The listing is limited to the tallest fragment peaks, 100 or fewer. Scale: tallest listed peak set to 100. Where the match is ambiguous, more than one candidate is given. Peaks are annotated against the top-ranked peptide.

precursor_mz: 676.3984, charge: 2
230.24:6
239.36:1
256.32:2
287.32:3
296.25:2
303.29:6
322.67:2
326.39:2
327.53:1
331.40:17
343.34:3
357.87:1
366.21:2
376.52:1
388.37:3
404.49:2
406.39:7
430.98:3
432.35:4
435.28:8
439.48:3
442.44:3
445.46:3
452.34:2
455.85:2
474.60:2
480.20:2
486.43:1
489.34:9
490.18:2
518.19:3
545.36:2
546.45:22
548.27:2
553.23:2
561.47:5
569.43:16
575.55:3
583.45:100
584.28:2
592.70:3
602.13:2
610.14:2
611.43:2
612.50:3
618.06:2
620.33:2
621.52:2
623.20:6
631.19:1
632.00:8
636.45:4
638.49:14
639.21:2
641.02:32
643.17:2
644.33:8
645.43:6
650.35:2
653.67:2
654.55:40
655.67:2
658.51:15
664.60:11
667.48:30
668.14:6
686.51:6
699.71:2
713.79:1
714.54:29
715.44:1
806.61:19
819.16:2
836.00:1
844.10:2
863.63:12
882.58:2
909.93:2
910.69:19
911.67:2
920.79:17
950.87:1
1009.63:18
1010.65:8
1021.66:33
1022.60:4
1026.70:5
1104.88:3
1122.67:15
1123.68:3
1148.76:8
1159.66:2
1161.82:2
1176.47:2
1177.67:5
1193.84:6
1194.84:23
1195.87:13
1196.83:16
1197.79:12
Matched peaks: 343.34 is y3, 442.44 is y4, 638.49 is y6, 806.61 is y8, 863.63 is y9, 920.79 is y10, 1021.66 is y11, 331.40 is b1, 432.35 is b2, 489.34 is b3, 546.45 is b4, 714.54 is b6, 910.69 is b8, 1009.63 is b9, 583.45 is b10(2+), 632.00 is b11(2+), 326.39 is y3-17, 1148.76 is b10-17, 303.29 is a1, 686.51 is a6, 667.48 is precursor-18(2+), 490.18 is b3 isotope, 715.44 is b6 isotope, 911.67 is b8 isotope, 1010.65 is b9 isotope, 1022.60 is y11 isotope
Putative peptide: [TMT6plex]-TTGGPAPVVRPA
Est. probability: 99%
Not ruled out: n/a
Molecular formula: C57[13C]4H103N16[15N]O17 | Error: +0.0 ppm | Matched intensity: 52% | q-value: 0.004

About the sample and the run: Sample origin: Mus musculus. Conditions of this sample: strain: Diversity Outbred; material: heart; mixed in run: 10 mice of ages 6, 12 and 18 months, both sexes. Protease used: trypsin. Acquisition details: instrument Orbitrap Fusion, fragmentation CID. Fragment m/z values are accurate only to about 0.5.